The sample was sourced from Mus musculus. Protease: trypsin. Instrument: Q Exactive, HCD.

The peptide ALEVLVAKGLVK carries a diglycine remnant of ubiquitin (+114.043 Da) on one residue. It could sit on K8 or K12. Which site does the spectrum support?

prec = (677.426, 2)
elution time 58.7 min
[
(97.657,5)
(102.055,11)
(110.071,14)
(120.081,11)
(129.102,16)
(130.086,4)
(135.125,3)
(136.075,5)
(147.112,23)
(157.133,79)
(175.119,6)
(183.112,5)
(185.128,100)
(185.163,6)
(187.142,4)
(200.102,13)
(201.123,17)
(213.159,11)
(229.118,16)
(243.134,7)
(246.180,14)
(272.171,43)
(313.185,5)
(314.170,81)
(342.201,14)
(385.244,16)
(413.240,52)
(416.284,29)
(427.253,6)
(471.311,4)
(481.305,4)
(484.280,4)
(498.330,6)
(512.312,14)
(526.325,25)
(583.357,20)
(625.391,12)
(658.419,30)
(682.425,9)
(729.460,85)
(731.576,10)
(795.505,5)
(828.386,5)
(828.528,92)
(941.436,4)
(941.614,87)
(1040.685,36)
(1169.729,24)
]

Localization to K8 is in line with y1 at 147.112, y2 at 246.180 and y4 at 416.284; localization to K12 is not. The modification is located at K8, i.e. ALEVLVAK(+114.04)GLVK.

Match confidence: 0.99
Labelled peaks:
102.06,imm. E
129.10,y1-H2O
130.09,y1-NH3
147.11,y1
157.13,a2
185.13,b2
185.16,int VL-CO
201.12,int EV-CO
213.16,int VL
229.12,int EV
243.13,int LE
246.18,y2
314.17,b3
342.20,int LEV
385.24,a4
413.24,b4
416.28,y4
471.31,y8++
498.33,a5
526.33,b5
625.39,b6
658.42,y5
729.46,y6
828.53,y7
941.61,y8
1040.69,y9
1169.73,y10